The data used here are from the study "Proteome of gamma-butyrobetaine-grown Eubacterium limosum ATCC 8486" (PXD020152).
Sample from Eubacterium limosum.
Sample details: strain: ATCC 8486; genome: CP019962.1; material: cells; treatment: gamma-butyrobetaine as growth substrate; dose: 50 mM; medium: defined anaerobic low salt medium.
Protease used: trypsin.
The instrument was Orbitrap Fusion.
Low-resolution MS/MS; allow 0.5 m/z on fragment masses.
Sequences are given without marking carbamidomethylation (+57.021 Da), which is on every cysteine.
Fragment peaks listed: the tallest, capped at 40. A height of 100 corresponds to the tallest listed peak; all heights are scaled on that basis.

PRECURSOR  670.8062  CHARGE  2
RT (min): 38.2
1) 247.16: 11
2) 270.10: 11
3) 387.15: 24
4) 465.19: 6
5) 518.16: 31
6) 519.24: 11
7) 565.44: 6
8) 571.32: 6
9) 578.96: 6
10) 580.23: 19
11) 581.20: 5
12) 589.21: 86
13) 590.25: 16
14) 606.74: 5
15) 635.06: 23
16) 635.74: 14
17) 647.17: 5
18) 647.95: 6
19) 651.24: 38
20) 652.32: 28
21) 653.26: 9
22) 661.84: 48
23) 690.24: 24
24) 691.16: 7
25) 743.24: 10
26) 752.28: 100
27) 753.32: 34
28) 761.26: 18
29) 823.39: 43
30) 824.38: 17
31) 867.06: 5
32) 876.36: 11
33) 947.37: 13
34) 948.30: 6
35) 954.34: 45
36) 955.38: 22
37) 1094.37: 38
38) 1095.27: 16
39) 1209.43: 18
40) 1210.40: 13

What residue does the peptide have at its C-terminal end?
Leucine or isoleucine [L/I].

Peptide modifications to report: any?
No, there is none to report.

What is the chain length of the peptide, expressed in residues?
A total of 13 residues.

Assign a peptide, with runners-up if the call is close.
DTAVMATADAFDL
Probability: 99%

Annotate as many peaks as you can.
247.16 (y2); 270.10 (b3-18); 387.15 (b4); 465.19 (y4); 518.16 (b5); 519.24 (b5 M+1); 571.32 (b6-18); 580.23 (y5); 581.20 (y5 M+1); 589.21 (b6); 590.25 (b6 M+1); 651.24 (y6); 661.84 (precursor-18^2+); 690.24 (b7); 691.16 (b7 M+1); 743.24 (b8-18); 752.28 (y7); 753.32 (y7 M+1); 761.26 (b8); 823.39 (y8); 824.38 (y8 M+1); 876.36 (b9); 947.37 (b10); 948.30 (b10 M+1); 954.34 (y9); 955.38 (y9 M+1); 1094.37 (b11); 1095.27 (b11 M+1); 1209.43 (b12); 1210.40 (b12 M+1)

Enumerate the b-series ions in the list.
b4, b5, b6, b7, b8, b9, b10, b11 and b12.